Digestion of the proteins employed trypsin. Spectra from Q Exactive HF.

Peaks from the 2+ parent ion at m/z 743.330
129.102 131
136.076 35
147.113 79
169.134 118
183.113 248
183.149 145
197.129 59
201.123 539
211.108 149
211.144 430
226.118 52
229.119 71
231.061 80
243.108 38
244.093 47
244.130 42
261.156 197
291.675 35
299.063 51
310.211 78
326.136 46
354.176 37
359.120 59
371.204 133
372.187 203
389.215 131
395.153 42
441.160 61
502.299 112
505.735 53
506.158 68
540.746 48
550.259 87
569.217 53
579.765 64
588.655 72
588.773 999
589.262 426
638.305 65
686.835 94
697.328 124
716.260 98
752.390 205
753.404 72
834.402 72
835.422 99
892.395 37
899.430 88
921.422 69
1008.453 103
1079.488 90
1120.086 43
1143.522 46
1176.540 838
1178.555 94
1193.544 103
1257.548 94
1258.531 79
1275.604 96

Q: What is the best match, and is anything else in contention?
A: EVDDQM(+15.99)YSIQNK
How sure: 99%

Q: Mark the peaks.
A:
- a2, 201.123
- y6, 752.390
- y3-NH3, 372.187
- y2, 261.156
- b2-H2O, 211.108
- y3-H2O, 371.204
- y1-H2O, 129.102
- y3, 389.215
- y4, 502.299
- y10-CH4SO, 1193.544
- b6-H2O, 716.260
- y10, 1257.548
- y7, 899.430
- y1, 147.113
- b2, 229.119
- internal DDQM(+15.99), 506.158
- b4-H2O, 441.160
- internal DDQ, 359.120
- y8-NH3++, 505.735
- b5-H2O, 569.217
- b3-H2O, 326.136
- y2-NH3, 244.130
- imm(Y), 136.076

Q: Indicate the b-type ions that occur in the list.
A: b2.

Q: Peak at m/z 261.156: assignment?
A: That's y2 at m/z 261.156, in other words the last 2 residues (NK), charge 1+.

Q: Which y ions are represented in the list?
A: y1, y2, y3, y4, y6, y7 and y10.